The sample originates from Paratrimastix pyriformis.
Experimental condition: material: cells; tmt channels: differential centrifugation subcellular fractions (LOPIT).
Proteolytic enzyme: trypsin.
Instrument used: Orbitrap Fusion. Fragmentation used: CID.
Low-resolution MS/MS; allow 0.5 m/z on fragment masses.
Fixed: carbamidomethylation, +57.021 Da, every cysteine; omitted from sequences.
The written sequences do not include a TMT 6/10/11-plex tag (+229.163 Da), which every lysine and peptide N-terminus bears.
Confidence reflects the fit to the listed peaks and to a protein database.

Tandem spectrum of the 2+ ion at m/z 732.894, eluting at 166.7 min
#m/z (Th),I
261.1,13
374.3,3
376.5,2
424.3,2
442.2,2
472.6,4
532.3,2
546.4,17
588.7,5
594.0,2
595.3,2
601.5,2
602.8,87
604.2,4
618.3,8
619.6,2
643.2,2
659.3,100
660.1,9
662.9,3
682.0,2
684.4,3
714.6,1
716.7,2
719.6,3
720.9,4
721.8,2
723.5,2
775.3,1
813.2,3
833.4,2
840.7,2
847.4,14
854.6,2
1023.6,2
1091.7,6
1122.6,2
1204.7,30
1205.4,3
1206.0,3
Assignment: IVCMNPFIIE
Confidence in the match: 0.99
PTMs: only the fixed ones
Formula: C64[13C]4H110N13[15N]O17S2
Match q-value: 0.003
Protein's organism: Paratrimastix pyriformis
Residues the ladder does not order: C3-N5, P6-F7, I9-E10
Peak annotations: {"261.1": "y2", "374.3": "y3", "424.3": "b2-H2O", "618.3": "y5", "847.4": "b5", "1023.6": "y8", "1091.7": "b7", "1122.6": "y9", "1204.7": "b8"}